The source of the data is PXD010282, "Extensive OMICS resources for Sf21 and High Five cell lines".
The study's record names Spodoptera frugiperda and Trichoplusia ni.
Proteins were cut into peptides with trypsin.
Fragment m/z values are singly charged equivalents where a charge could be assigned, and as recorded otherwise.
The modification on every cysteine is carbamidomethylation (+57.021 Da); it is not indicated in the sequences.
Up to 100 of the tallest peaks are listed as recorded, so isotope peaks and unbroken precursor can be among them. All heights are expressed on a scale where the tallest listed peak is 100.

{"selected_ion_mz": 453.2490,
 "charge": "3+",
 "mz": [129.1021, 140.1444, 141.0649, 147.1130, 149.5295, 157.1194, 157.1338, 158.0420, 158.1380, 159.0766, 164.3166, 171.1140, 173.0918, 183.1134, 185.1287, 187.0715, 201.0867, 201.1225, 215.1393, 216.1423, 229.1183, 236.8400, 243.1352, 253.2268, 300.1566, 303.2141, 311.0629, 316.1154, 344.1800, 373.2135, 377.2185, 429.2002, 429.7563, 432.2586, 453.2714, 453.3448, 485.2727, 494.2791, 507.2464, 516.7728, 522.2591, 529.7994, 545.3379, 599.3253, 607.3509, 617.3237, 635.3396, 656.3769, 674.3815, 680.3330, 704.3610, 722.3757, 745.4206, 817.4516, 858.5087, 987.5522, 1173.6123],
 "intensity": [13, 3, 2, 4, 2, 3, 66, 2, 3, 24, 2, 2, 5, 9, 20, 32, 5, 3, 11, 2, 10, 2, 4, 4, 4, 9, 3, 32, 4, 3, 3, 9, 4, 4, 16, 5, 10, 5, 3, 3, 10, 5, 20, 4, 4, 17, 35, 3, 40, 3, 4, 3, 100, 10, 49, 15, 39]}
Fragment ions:
- 147.1130: y1 +K
- 303.2141: y2 +R
- 432.2586: y3 +E
- 545.3379: y4 +L
- 674.3815: y5 +E
- 745.4206: y6 +A
- 373.2135: y6^2
- 858.5087: y7 +L
- 429.7563: y7^2
- 987.5522: y8 +E
- 494.2791: y8^2
- 529.7994: y9^2 +A
- 1173.6123: y10 +D
- 185.1287: b2 +AL
- 300.1566: b3 +D
- 129.1021: y1-H2O
- 656.3769: y5-H2O
- 485.2727: y8-H2O^2
- 635.3396: y11-NH3^2
- 157.1338: a2
- 159.0766: internal DA-CO
- 173.0918: internal AE-CO
- 187.0715: internal DA
- 201.0867: internal AE
- 201.1225: internal LD-CO
- 215.1393: internal EL-CO
- 229.1183: internal LD
- 243.1352: internal EL
- 316.1154: internal DAE
- 429.2002: internal LDAE
- 158.1380: a2+i
- 216.1423: internal EL-CO+i
Ranking: {"ALDAELAELERK": 0.99}
Mods: none
Calculated monoisotopic mass: 1356.7249 Da
Error: +0.2 ppm
Intensity explained: 83%
Bonds covered: 10 of 11
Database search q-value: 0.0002
Order taken from the database: A1-L2